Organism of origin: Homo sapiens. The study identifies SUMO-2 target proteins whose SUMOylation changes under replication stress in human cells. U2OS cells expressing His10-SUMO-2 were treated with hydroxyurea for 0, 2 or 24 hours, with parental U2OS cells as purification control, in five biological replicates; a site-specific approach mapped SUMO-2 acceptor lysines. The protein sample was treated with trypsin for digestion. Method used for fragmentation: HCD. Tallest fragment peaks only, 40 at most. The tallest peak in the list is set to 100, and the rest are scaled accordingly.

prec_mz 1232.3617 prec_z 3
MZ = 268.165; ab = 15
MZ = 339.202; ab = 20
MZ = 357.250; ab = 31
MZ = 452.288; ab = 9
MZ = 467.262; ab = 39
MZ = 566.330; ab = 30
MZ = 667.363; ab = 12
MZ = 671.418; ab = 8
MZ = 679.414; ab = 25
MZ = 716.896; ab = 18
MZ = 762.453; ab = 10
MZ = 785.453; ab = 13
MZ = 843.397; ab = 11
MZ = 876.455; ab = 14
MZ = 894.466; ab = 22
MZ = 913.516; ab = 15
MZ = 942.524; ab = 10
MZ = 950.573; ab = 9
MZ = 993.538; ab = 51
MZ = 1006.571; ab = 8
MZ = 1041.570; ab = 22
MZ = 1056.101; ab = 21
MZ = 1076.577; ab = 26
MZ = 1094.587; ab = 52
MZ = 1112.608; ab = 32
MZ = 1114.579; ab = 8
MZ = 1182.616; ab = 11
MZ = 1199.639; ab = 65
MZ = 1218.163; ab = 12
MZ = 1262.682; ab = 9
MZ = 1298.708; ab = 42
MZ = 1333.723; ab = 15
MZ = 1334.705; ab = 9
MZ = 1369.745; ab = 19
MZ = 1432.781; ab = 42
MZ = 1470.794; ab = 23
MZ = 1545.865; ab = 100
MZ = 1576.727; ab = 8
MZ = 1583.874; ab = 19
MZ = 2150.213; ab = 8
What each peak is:
mz,ion
357.250,y3 +IPK
785.453,y7
913.516,y8 +Q
1041.570,y9 +Q
1112.608,y10 +A
1199.639,y11 +S
1298.708,y12 +V
1369.745,y13 +A
1470.794,y14 +T
1583.874,y15 +I
894.466,b9
993.538,b10 +V
1094.587,b11 +T
1262.682,b13 +PA
1333.723,b14 +A
667.363,b14(2+)
1432.781,b15 +V
716.896,b15(2+)
1545.865,b16 +L
1006.571,b21(2+)
1056.101,b22(2+) +V
1182.616,y11-17
876.455,b9-18
1076.577,b11-18
268.165,internal LPG
339.202,internal PAAV
452.288,internal PAAVL
467.262,internal PGLAQ
566.330,internal PGLAQV
Best match: IHPSTASTVVTPAAVLPGLAQVITAVSAQQNSNLIPK as its M+1 isotope
Confidence: high, 90%
Other possibilities: none found
Formula: C164H277N45O51
Matched intensity: 87%
Protein: Zinc fingers and homeoboxes protein 1 (ZHX1, Q9UKY1)
Position in protein: 242-278
Organism: Homo sapiens